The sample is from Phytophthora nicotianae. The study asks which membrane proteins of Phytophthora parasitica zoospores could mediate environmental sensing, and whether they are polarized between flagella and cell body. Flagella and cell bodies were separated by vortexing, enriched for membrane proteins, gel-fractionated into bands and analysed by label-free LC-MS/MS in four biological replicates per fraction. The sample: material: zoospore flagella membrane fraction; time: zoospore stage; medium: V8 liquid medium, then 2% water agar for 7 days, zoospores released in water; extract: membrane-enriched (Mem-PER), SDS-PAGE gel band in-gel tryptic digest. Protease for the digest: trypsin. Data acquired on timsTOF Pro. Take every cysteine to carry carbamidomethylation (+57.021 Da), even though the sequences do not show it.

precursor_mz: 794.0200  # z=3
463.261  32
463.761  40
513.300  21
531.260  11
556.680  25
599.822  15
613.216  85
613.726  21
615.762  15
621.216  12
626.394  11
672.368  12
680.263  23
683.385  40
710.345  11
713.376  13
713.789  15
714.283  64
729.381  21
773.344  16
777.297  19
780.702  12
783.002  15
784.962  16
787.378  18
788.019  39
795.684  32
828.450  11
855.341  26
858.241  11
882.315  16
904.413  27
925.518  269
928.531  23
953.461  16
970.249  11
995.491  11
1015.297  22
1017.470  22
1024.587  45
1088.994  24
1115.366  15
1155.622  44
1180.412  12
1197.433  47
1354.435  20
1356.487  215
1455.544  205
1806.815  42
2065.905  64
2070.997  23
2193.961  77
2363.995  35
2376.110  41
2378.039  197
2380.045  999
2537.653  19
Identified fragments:
y(6)	672.368
y(7) +G	729.381
y(8) +V	828.450
y(9) +P	925.518
y(9)²⁺	463.261
y(10) +V	1024.587
y(11) +M	1155.622
y(17)	1806.815
y(18)²⁺ +V	953.461
y(19) +C	2065.905
b(12)	1356.487
b(13) +V	1455.544
y(20)-H2O²⁺	1088.994
p-H2O³⁺	788.019
p	2380.045
Ranking:
1. GQECVDTGNP(+15.99)IMVPVGPETLGR and a calcium ion in place of two protons (+37.947 Da), position not fixed by the fragments: 0.35
Precursor neutral mass: 2379.038 Da